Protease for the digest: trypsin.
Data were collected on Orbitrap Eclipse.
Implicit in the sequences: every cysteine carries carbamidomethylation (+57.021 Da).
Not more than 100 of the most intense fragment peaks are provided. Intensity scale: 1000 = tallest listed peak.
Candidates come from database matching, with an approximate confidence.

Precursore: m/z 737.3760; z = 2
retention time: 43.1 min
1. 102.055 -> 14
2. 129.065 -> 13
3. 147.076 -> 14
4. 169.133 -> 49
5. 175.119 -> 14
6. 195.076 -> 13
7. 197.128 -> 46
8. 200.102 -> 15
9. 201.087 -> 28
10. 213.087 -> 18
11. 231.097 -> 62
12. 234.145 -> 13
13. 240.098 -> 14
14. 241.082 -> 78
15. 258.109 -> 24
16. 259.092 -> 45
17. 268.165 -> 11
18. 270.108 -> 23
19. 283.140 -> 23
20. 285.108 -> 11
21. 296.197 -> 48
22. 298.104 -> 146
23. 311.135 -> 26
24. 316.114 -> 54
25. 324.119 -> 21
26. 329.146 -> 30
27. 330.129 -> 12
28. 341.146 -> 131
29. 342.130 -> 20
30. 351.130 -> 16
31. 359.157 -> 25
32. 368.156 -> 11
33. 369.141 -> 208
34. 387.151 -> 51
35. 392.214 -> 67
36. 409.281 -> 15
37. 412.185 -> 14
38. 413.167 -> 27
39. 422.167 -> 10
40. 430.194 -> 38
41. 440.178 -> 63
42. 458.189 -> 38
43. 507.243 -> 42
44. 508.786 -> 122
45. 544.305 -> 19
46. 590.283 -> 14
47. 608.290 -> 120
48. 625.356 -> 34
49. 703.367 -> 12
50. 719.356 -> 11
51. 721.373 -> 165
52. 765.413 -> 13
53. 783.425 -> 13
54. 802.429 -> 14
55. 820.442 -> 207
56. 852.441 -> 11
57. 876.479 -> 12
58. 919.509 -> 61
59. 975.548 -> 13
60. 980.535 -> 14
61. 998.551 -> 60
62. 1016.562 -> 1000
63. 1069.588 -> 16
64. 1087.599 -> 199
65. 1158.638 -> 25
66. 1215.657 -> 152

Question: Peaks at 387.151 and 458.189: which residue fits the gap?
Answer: A difference of 71.038 is observed; it matches alanine (A), residue mass 71.037.

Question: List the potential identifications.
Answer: EEGAAPVVLTDGTSK, probability 99%

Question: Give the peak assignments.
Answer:
  102.055 a1
  129.065 int GA
  169.133 int PV-CO
  197.128 int PV
  200.102 int GAA
  231.097 a2
  234.145 y2
  240.098 int EGA-H2O
  241.082 b2-H2O
  258.109 int EGA
  259.092 b2
  268.165 int APV
  296.197 int PVV
  298.104 b3-H2O
  316.114 b3
  329.146 int EGAA
  359.157 a4
  369.141 b4-H2O
  387.151 b4
  392.214 y4
  409.281 int PVVL
  430.194 a5
  440.178 b5-H2O
  458.189 b5
  507.243 y5
  508.786 y10(2+)
  544.305 y11(2+)
  590.283 y6-H2O
  608.290 y6
  625.356 int PVVLTD
  703.367 y7-H2O
  721.373 y7
  802.429 y8-H2O
  820.442 y8
  919.509 y9
  998.551 y10-H2O
  1016.562 y10
  1069.588 y11-H2O
  1087.599 y11
  1158.638 y12
  1215.657 y13

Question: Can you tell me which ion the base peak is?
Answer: m/z 1016.562 is identified as y10, representing the last 10 residues (PVVLTDGTSK), charge 1+.